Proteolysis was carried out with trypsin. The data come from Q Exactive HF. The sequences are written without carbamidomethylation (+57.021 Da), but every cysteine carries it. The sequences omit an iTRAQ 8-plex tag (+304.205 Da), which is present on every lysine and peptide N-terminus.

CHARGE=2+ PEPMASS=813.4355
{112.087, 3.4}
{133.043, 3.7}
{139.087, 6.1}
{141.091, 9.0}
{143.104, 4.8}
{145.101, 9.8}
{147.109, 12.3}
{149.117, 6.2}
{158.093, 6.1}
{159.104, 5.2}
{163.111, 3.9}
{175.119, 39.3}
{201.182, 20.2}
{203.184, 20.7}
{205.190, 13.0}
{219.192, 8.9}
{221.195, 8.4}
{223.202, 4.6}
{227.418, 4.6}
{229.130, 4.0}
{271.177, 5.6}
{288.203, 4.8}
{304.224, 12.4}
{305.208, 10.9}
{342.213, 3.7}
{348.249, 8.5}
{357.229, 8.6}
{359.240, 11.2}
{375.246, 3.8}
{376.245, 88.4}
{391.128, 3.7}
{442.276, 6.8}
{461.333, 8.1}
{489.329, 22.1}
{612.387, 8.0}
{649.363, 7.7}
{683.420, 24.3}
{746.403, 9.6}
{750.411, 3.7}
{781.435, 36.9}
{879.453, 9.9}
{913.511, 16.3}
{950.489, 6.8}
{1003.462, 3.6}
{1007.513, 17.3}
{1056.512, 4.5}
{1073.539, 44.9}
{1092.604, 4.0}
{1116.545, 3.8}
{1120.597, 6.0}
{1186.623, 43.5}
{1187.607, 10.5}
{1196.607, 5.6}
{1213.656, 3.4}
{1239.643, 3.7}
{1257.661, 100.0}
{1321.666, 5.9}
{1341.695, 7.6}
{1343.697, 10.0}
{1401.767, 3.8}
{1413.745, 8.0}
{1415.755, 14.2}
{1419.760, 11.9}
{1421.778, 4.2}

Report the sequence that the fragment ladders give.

The precursor, m/z 813.4355 with charge state 2+, has neutral mass 1624.856 Da.

y ions in order from the C-terminus, measured from water plus a proton (19.018):
y1 175.119: +156.101 = R
y2 288.203: +113.084 = L/I
y3 359.240: +71.037 = A
From the last y ion to the intact peptide (MH+): 1266.62 = a gap, not read here

b ladder from the N-terminus, baseline proton = 1.007:
b1 376.245: +375.238 = A with the terminal +304.21
b2 489.329: +113.084 = L/I
b3 649.363: +160.034 = C(+57.02)
b4 750.411: +101.048 = T
b5 879.453: +129.042 = E
b6 950.489: +71.036 = A
b7 1007.513: +57.024 = G
b8 1120.597: +113.084 = L/I

Between the cleavages of b 1120.597 and y 359.240, by the precursor mass: 147.03 = M(+15.99)

Answer: the peptide is AICTEAGLM(ox)ALR, with calculated mass 1624.858 Da. The ladders do not distinguish L from I.

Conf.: almost certain, 99%
Interpreted peaks: imm R-NH3 at 112.09; imm C(cam) at 133.04; y1-NH3 at 158.09; y1 at 175.12; y2-NH3 at 271.18; y2 at 288.20; y3-NH3 at 342.21; y3 at 359.24; b1 at 376.25; internal CTE at 391.13; y4-CH4SO at 442.28; b2 at 489.33; b3 at 649.36; y7-CH4SO at 683.42; b4 at 750.41; prec-CH4SO^2 at 781.44; b5 at 879.45; y9-CH4SO at 913.51; b6 at 950.49; b7 at 1007.51; y10-CH4SO at 1073.54; a8 at 1092.60; b8 at 1120.60; y11-CH4SO at 1186.62